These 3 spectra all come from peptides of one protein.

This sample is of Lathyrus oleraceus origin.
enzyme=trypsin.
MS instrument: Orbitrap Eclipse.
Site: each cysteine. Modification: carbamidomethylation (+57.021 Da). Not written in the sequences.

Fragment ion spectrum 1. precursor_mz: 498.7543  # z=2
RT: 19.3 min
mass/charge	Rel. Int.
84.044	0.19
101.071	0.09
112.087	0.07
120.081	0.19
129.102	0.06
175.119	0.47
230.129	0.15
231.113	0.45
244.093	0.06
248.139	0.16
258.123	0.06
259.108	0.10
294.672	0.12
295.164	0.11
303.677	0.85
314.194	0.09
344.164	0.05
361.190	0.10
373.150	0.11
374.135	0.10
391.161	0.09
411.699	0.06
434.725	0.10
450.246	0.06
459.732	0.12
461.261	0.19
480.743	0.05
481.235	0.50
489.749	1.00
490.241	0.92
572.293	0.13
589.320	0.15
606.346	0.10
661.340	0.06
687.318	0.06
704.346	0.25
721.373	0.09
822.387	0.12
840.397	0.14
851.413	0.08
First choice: QFDQFRR (0.95)
Interpreted peaks: 84.04 imm. Q-NH3, 101.07 a1, 112.09 imm. R-NH3, 120.08 imm. F, 175.12 y1, 244.09 internal DQ, 248.14 a2, 258.12 b2-H2O, 259.11 b2-NH3, 295.16 y4-NH3^2, 303.68 y4^2, 314.19 y2-NH3, 361.19 y5^2, 373.15 b3-H2O, 374.14 b3-NH3, 391.16 b3, 411.70 b6^2, 434.73 y6^2, 461.26 y3-NH3, 489.75 p-H2O^2, 490.24 p-NH3^2, 589.32 y4-NH3, 606.35 y4, 704.35 y5-NH3, 721.37 y5, 822.39 b6, 851.41 y6-NH3

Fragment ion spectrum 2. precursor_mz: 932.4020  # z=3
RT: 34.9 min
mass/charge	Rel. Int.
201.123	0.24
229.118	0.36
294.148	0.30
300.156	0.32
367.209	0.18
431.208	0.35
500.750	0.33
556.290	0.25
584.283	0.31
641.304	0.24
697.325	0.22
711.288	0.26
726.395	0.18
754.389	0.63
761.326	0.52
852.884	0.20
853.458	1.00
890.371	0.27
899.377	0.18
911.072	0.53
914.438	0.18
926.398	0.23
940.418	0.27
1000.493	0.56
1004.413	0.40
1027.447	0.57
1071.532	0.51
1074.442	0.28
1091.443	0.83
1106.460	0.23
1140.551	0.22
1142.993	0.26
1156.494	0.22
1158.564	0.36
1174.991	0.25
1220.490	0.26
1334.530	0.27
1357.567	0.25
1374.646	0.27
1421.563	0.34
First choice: VEAFHGLVM[Oxidation]ASSESNESNESNEHM[Oxidation]K (0.99)
Interpreted peaks: 201.12 a2, 229.12 b2, 294.15 y2, 300.16 b3, 367.21 y3-CH4SO, 431.21 y3, 500.75 b9^2, 556.29 a5, 584.28 b5, 641.30 b6, 697.33 y6-CH4SO, 711.29 y12^2, 726.40 a7, 754.39 b7, 761.33 y6, 852.88 b16^2, 853.46 b8, 890.37 y7, 899.38 y24^3, 911.07 p-CH4SO^3, 926.40 p-H2O^3, 940.42 y8-CH4SO, 1000.49 b9, 1004.41 y8, 1027.45 y9-CH4SO, 1071.53 b10, 1091.44 y9, 1106.46 y20^2, 1140.55 b11-H2O, 1142.99 y21-CH4SO^2, 1156.49 y10-CH4SO, 1158.56 b11, 1174.99 y21^2, 1220.49 y10, 1334.53 y11, 1357.57 y12-CH4SO, 1374.65 b13, 1421.56 y12

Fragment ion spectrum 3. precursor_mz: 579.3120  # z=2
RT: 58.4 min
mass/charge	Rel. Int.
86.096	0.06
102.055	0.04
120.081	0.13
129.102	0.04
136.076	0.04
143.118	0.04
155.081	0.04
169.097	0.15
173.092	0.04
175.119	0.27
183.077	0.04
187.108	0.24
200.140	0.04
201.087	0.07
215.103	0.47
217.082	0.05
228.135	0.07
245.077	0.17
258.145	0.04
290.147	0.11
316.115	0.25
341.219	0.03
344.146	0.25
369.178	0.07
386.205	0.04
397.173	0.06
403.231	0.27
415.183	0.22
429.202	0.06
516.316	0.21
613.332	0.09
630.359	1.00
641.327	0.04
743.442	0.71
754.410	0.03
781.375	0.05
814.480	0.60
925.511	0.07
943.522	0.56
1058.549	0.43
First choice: VDEAINIIDR (0.99)
Interpreted peaks: 86.10 imm. L/I, 102.06 imm. E, 173.09 internal EA-CO, 175.12 y1, 183.08 internal EA-H2O, 187.11 a2, 200.14 internal IN-CO, 201.09 internal EA, 215.10 b2, 217.08 internal DE-CO, 228.14 internal IN, 245.08 internal DE, 290.15 y2, 316.12 internal DEA, 341.22 internal INI, 344.15 b3, 386.21 y3-NH3, 397.17 b4-H2O, 403.23 y3, 415.18 b4, 429.20 internal DEAI, 516.32 y4, 613.33 y5-NH3, 630.36 y5, 743.44 y6, 814.48 y7, 925.51 y8-H2O, 943.52 y8, 1058.55 y9

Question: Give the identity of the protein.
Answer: Chloroplast lumen common family protein (KIW84_031785, A0A9D5B0S9, Pisum sativum).

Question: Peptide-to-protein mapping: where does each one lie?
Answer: VDEAINIIDR (161-170), VEAFHGLVMASSESNESNESNEHMK (213-237), QFDQFRR (316-322).

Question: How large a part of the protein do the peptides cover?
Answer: Of the 357 residues in the protein, the peptides cover 42, or 12%.